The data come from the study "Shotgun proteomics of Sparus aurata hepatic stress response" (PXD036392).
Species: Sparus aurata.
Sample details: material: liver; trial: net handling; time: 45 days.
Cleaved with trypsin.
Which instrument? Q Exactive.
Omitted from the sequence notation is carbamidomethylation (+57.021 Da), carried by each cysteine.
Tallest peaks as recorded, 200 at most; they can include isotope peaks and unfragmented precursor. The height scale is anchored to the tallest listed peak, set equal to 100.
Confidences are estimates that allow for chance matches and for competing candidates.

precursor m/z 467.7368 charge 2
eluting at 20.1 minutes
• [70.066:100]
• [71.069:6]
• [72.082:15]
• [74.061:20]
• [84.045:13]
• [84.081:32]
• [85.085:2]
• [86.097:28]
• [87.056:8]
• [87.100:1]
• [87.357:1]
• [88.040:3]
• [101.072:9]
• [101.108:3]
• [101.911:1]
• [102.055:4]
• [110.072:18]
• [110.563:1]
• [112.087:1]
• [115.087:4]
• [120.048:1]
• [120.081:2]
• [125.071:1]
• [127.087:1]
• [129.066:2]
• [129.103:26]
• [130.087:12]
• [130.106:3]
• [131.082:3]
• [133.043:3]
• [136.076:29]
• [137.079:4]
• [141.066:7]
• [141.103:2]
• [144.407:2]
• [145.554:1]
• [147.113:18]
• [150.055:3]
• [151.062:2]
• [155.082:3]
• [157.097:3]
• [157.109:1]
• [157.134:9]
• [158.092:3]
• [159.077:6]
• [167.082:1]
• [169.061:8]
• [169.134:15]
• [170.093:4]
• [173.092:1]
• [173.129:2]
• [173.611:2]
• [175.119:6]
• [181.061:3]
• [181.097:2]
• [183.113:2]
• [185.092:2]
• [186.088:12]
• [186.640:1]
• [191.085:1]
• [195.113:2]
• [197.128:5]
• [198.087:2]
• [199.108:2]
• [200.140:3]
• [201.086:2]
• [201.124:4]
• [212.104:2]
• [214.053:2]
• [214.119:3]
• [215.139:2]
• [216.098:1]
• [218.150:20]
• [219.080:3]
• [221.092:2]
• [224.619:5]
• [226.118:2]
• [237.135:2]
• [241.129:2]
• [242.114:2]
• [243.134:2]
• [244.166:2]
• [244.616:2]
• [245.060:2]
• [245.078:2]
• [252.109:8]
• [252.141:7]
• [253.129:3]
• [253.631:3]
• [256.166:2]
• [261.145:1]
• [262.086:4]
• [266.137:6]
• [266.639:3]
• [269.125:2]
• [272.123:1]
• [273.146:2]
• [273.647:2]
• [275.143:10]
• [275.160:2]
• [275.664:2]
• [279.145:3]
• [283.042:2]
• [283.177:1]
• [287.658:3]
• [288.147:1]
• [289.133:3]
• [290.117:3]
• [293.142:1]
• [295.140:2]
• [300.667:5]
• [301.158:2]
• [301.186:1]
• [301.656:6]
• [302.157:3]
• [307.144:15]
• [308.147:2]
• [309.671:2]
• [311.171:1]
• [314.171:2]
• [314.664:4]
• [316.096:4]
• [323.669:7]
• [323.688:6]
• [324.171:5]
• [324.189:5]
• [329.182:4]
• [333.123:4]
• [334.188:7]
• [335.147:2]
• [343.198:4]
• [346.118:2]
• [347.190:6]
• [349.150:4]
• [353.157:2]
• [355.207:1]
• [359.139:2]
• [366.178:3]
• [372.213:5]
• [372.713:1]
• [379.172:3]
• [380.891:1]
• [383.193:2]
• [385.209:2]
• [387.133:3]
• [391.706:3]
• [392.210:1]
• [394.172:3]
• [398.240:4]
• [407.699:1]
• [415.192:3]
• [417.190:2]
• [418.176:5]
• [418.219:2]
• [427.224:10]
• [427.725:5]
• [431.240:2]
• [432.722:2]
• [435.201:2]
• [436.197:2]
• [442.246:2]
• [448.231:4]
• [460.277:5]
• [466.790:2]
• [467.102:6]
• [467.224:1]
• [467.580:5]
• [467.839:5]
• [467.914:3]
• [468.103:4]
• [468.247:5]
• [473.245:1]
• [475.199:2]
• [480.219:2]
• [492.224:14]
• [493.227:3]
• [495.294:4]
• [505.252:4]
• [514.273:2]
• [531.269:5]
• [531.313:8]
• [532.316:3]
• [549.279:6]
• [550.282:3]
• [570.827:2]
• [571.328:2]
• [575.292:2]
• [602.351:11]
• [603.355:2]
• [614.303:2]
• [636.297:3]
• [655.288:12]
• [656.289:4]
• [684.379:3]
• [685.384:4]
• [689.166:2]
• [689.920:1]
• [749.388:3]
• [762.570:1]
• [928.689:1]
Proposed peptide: ANM[+15.9949]AALEAK
Conf.: 0.99
Modified residues: oxidation on M3
Formula: C38H67N11O14S
Precursor error: +0.1 ppm
Backbone bonds with an ion: 7 of 8
Protein match: Myosin-9 (MYH9, A0A671YF00)
Organism: Sparus aurata
Residues the ladder does not order: A1-N2
Fragment assignments: 84.045: imm(E-H2O), 84.081: imm(K-NH3), 85.085: imm(K-NH3) isotope, 86.097: imm(L/I), 87.056: imm(N), 87.100: imm(L/I) isotope, 101.108: imm(K), 102.055: imm(E), 129.103: y(1)-H2O, 130.087: y(1)-NH3, 130.106: y(1)-H2O isotope, 147.113: y(1), 158.092: a(2), 169.061: b(2)-NH3, 186.088: b(2), 200.140: y(2)-H2O, 201.124: y(2)-NH3, 218.150: y(2), 256.166: AAL internal, 269.125: b(3)-CH4SO, 290.117: M[+15.9949]AA internal, 314.171: ALE internal, 316.096: b(3)-NH3, 329.182: y(3)-H2O, 333.123: b(3), 347.190: y(3), 385.209: AALE internal, 387.133: b(4)-NH3, 460.277: y(4), 475.199: b(5), 531.313: y(5), 532.316: y(5) isotope, 602.351: y(6), 603.355: y(6) isotope, 685.384: y(7)-CH4SO, 749.388: y(7)